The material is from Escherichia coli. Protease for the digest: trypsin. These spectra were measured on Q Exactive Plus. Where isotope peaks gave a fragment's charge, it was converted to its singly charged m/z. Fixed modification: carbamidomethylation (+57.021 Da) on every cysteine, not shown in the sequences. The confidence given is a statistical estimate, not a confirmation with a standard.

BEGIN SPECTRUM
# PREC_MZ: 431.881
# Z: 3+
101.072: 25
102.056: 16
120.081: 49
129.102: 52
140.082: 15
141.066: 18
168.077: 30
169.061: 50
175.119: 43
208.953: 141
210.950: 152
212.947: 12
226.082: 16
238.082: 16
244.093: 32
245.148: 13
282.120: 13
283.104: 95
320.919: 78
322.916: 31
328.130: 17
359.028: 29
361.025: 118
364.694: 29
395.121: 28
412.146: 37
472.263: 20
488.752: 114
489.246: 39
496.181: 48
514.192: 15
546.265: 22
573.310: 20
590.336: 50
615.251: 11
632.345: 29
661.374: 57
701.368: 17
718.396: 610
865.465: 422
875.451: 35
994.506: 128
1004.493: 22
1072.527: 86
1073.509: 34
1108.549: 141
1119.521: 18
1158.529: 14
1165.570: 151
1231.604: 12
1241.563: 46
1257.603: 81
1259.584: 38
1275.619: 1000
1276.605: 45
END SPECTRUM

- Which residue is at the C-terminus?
  Arginine, symbol R.

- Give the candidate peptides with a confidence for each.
  QGNEFGATTGRR
Reliability: near certain

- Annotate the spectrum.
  {"175.12": "y(1)", "245.15": "y(4)^2+", "590.34": "y(5)", "661.37": "y(6)", "718.40": "y(7)", "865.47": "y(8)", "994.51": "y(9)", "1108.55": "y(10)", "1165.57": "y(11)", "1119.52": "b(11)", "472.26": "y(4)-NH3", "573.31": "y(5)-NH3", "701.37": "y(7)-NH3", "488.75": "y(9)-H2O^2+", "489.25": "y(9)-NH3^2+", "546.27": "y(10)-NH3^2+", "168.08": "b(2)-H2O", "169.06": "b(2)-NH3", "282.12": "b(3)-H2O", "283.10": "b(3)-NH3", "412.15": "b(4)-NH3", "615.25": "b(6)-H2O", "101.07": "a(1)", "226.08": "internal NE-H2O", "244.09": "internal NE", "102.06": "imm. E", "120.08": "imm. F"}

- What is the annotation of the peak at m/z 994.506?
  At m/z 994.506: y(9), corresponding to the last 9 residues (EFGATTGRR), charge 1+.

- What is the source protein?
  Adenylosuccinate synthetase (purA, P0A7D6), residues 294 to 305.

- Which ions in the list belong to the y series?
  y1, y4, y5, y6, y7, y8, y9, y10 and y11.